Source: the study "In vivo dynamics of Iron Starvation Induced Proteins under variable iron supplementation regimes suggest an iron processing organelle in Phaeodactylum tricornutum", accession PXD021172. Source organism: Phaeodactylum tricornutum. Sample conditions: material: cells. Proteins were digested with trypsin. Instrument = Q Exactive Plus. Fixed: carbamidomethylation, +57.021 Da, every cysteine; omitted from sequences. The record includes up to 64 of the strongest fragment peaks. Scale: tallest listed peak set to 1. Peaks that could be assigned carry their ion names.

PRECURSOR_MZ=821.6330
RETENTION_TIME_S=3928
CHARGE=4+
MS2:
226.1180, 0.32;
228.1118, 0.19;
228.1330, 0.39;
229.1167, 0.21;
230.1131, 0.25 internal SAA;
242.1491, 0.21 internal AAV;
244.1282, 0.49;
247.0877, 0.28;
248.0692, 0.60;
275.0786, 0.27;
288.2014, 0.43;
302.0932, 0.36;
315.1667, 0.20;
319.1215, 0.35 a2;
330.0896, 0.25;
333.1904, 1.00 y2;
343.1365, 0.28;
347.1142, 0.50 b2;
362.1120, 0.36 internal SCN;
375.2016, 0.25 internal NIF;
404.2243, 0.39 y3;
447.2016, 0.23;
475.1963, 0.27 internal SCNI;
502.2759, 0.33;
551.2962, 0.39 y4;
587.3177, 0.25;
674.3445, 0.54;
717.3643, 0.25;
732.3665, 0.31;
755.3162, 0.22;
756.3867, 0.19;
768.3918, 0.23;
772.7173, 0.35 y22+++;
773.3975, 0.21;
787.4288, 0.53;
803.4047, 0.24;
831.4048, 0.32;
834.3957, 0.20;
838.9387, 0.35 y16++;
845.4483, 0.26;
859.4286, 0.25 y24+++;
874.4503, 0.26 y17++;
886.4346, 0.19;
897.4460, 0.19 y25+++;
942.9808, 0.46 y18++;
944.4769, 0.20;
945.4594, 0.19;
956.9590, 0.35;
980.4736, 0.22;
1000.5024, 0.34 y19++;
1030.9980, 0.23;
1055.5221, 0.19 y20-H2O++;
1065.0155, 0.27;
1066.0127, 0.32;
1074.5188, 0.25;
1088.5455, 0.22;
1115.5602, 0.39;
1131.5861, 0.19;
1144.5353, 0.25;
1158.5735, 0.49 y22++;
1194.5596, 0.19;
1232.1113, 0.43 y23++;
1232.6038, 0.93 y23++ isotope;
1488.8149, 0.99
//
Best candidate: WCSCNIFSTQDHAAAAIARDESAAVFAWK
Conf.: high, 90%
Mods: only the fixed ones; Precursor mass error: +1.6 ppm; Intensity explained: 39%; Bond coverage: 12 of 28; Protein: Adenosylhomocysteinase (PHATRDRAFT_18319, B7FT14); Protein positions: 75-103; Taxon: Phaeodactylum tricornutum